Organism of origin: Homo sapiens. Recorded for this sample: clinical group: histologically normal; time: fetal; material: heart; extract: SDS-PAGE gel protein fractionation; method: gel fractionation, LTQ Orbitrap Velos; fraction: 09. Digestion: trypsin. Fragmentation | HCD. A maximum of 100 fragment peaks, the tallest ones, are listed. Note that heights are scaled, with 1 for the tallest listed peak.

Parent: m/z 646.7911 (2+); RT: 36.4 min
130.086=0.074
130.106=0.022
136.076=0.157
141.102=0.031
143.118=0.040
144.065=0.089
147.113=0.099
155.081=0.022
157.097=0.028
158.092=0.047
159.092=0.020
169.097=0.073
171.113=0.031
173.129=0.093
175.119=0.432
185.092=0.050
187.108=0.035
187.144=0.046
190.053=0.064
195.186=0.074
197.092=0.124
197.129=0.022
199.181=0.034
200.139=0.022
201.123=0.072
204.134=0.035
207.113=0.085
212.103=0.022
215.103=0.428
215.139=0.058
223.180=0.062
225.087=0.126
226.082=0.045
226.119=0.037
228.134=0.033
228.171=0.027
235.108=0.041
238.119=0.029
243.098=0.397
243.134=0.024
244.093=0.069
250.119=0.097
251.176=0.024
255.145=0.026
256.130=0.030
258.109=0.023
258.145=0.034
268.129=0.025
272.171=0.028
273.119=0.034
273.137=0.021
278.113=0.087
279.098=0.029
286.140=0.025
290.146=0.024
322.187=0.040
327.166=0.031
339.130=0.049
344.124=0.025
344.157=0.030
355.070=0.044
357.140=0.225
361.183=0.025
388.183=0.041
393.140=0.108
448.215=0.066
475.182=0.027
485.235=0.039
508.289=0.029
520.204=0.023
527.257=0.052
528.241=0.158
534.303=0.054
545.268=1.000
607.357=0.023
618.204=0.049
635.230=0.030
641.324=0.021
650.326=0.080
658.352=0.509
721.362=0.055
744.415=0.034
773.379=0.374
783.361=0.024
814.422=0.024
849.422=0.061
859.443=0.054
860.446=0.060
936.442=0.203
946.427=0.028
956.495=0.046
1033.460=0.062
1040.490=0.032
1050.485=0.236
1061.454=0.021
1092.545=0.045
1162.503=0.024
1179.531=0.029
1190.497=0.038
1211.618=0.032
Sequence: (ac)-AENYDIPSADR, probability 99%
Modifications: acetylation on the N-terminus
Monoisotopic mass: 1291.5681 Da
Mass error: -0.3 ppm
Matched intensity: 67%
Bonds covered: 10 of 10
Protein: Ubiquitin-like modifier-activating enzyme 1 (UBA1, P22314)
Precursor neutral mass: 1291.568 Da
Ion assignments:
y1: 175.119
y2: 290.146
y3: 361.183
y4: 448.215
y5: 545.268
y5++: 273.137
y6: 658.352
y7: 773.379
y8: 936.442
y9: 1050.485
y10: 1179.531
b2: 243.098
b3: 357.140
b4: 520.204
b5: 635.230
y1-NH3: 158.092
y2-NH3: 273.119
y3-NH3: 344.157
y5-H2O: 527.257
y5-NH3: 528.241
y6-NH3: 641.324
y9-NH3: 1033.460
y10-NH3: 1162.503
b2-H2O: 225.087
b3-H2O: 339.130
b5-NH3: 618.204
a2: 215.103
internal-PS-CO: 157.097
internal-PS: 185.092
internal-EN-H2O: 226.082
internal-PSA-H2O: 238.119
internal-EN: 244.093
internal-NY-CO: 250.119
internal-PSA: 256.130
internal-NY: 278.113
internal-YD: 279.098
internal-NYD: 393.140
immonium Y: 136.076